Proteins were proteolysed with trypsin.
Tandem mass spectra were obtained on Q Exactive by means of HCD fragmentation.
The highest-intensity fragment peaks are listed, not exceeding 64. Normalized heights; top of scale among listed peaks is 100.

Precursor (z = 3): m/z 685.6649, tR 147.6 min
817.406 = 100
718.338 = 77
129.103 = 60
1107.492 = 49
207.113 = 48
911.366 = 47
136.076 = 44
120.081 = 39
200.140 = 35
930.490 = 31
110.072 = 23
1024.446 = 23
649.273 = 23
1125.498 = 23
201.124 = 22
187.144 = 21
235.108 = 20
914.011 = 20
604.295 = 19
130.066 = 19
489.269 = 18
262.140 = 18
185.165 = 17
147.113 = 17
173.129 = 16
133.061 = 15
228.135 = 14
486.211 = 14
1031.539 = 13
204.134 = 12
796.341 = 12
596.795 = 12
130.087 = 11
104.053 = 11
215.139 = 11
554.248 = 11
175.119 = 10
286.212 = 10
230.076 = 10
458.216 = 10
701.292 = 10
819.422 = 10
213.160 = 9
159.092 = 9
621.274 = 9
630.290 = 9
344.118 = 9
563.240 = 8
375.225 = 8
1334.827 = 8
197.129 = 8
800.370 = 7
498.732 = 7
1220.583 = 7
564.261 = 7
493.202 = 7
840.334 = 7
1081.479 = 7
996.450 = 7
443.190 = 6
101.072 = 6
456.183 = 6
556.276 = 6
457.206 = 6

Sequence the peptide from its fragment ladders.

The precursor at m/z 685.6649, charge 3+, has a neutral mass of 2053.973 Da.

The y series is read from the C-terminus and starts from water plus a proton (19.018):
y1 147.113: +128.095 = K
y2 262.140: +115.027 = D
y3 375.225: +113.085 = L/I
y4 489.269: +114.044 = N
y5 604.295: +115.026 = D
y6 718.338: +114.043 = N
y7 817.406: +99.068 = V
y8 930.490: +113.084 = L/I
y9 1031.539: +101.049 = T
Last y -> MH+ (whole peptide): 1023.44 = residues left unassigned

b ions in order from the N-terminus, measured from a proton (1.007):
b2 235.108: +234.101 = possibly A + Y, or F + S, or H + P (order not shown)
b4 486.211: +251.103 = possibly H + N (order not shown)
b5 649.273: +163.062 = Y
b6 796.341: +147.068 = F
b7 911.366: +115.025 = D
b8 1024.446: +113.080 = L/I
b9 1125.498: +101.052 = T

These steps get as far as (234.101 Da)(251.103 Da)YFDLTLVNDNLDK, leaving the gaps open. I and L are not distinguished.

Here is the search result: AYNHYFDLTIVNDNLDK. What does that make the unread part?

Gap 234.101 -> AY (234.100)
Gap 251.103 -> NH (251.102)
Total: 2053.975 Da calculated, 2053.973 Da from the precursor.

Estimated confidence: 0.99
Assignments:
  110.072 immonium H
  120.081 immonium F
  129.103 y1-H2O
  130.087 y1-NH3
  136.076 immonium Y
  147.113 y1
  185.165 internal-IV-CO
  187.144 internal-LT-CO
  197.129 internal-LT-H2O
  200.140 internal-NL-CO
  207.113 a2
  213.160 internal-IV
  215.139 internal-LT
  228.135 internal-NL
  230.076 internal-ND
  235.108 b2
  262.140 y2
  344.118 internal-NDN
  375.225 y3
  443.190 internal-VNDN
  456.183 b7++
  457.206 internal-NDNL
  458.216 a4
  486.211 b4
  489.269 y4
  554.248 b9-H2O++
  604.295 y5
  621.274 a5
  649.273 b5
  718.338 y6
  796.341 b6
  817.406 y7
  911.366 b7
  930.490 y8
  1024.446 b8
  1031.539 y9
  1107.492 b9-H2O
  1125.498 b9
  1220.583 b10-H2O